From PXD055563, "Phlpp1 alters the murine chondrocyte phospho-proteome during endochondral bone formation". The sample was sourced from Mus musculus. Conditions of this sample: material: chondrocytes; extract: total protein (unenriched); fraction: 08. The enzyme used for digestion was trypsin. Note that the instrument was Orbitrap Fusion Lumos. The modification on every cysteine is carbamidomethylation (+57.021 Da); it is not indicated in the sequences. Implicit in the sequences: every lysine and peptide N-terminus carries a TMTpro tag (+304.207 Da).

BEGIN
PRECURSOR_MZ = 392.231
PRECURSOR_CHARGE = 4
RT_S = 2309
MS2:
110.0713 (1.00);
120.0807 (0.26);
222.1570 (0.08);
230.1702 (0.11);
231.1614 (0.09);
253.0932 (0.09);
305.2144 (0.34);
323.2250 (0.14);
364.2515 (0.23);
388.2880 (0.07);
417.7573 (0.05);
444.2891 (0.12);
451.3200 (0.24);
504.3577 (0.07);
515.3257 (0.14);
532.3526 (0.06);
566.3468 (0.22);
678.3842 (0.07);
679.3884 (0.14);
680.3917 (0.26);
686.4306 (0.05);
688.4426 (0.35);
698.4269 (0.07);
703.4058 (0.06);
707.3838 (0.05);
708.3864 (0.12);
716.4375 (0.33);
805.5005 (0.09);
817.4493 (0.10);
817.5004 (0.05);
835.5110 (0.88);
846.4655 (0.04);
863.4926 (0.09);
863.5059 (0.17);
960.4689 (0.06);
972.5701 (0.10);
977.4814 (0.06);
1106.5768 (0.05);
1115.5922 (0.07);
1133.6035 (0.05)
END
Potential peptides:
1. RAPSFHDK (99%)
Monoisotopic mass: 1564.8971 Da; Matched intensity: 67%; Bond coverage: 6 of 7; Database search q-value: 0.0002; Protein: Cytochrome c oxidase subunit 7B, mitochondrial (Cox7b, P56393); Precursor neutral mass: 1564.895 Da; Residues whose order the peaks leave open: P3-S4
Identified fragments: imm. H at 110.0713, a5 at 835.5110, a4 at 688.4426, intact tag at 305.2144, b4 at 716.4375, imm. F at 120.0807, y1 at 451.3200, y2 at 566.3468, b5 at 863.5059, b2-NH3 at 515.3257, int(HD) at 253.0932, b1^2+ at 231.1614, b7 at 1115.5922, a2 at 504.3577, b4-H2O at 698.4269, y3 at 703.4058, b2 at 532.3526